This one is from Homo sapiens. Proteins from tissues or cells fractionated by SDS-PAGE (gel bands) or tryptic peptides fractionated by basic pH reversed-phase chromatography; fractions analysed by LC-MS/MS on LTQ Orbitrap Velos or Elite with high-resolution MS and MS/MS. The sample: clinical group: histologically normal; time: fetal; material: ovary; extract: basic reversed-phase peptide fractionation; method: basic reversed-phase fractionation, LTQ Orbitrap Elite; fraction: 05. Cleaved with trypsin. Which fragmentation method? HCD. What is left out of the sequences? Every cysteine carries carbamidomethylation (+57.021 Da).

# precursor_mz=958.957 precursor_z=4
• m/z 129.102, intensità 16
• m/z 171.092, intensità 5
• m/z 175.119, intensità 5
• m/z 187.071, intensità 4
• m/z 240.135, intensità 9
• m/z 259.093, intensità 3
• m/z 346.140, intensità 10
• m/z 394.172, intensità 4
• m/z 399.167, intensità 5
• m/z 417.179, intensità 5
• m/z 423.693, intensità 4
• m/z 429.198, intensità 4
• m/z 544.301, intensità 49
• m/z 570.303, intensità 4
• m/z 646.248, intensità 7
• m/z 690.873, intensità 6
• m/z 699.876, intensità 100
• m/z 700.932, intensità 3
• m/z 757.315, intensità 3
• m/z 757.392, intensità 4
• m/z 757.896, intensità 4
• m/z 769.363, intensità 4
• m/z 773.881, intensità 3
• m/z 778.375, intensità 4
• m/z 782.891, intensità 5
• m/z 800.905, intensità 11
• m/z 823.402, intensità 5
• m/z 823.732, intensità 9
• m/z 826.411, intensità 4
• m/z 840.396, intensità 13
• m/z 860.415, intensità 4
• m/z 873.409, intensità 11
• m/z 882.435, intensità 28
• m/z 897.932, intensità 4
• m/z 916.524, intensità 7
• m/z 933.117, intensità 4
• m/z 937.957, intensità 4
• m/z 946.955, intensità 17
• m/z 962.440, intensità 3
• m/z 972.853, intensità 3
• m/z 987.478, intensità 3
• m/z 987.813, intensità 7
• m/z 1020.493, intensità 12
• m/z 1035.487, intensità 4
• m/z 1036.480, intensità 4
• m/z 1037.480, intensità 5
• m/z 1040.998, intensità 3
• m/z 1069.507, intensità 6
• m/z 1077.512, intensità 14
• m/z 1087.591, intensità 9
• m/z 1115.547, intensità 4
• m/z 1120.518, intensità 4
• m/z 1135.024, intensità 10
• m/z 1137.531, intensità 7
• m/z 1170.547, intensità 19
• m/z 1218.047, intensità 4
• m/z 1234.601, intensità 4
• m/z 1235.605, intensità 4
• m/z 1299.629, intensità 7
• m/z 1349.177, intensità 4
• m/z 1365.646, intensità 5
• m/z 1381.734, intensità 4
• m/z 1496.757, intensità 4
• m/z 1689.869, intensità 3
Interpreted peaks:
- y1, 175.119
- y10, 1087.591
- y10++, 544.301
- y13++, 699.876
- y14++, 757.392
- y15++, 800.905
- y16++, 882.435
- y17++, 946.955
- y18++, 1020.493
- y19++, 1077.512
- y20++, 1135.024
- y21++, 1170.547
- y22++, 1234.601
- y22+++, 823.402
- y25+++, 933.117
- y26+++, 987.478
- b3, 346.140
- b4, 417.179
- b6, 646.248
- b8, 873.409
- b9, 1036.480
- b10, 1137.531
- b12, 1365.646
- b14++, 782.891
- b15++, 840.396
- b18++, 1035.487
- b21++, 1218.047
- y5-NH3, 570.303
- y13-NH3, 1381.734
- y13-H2O++, 690.873
- y14-NH3, 1496.757
- y17-H2O++, 937.957
- b4-H2O, 399.167
- b7-NH3, 757.315
- b14-H2O++, 773.881
- b17-NH3++, 962.440
- internal AD, 187.071
- y14++ isotope, 757.896
- y22+++ isotope, 823.732
- y26+++ isotope, 987.813
- b9 isotope, 1037.480
Candidate: (-17.03)-QFSANDKVYTVEKADNFEYSDPVDGSISRNQGLR
Assignment confidence: secure, 99%
PTMs: cyclisation to pyroglutamate on the N-terminus; Theoretical neutral mass: 3831.7976 Da; Explained intensity: 80%; Cleavages seen: 18 of 33; Taxon: Homo sapiens; Measured neutral mass: 3831.799 Da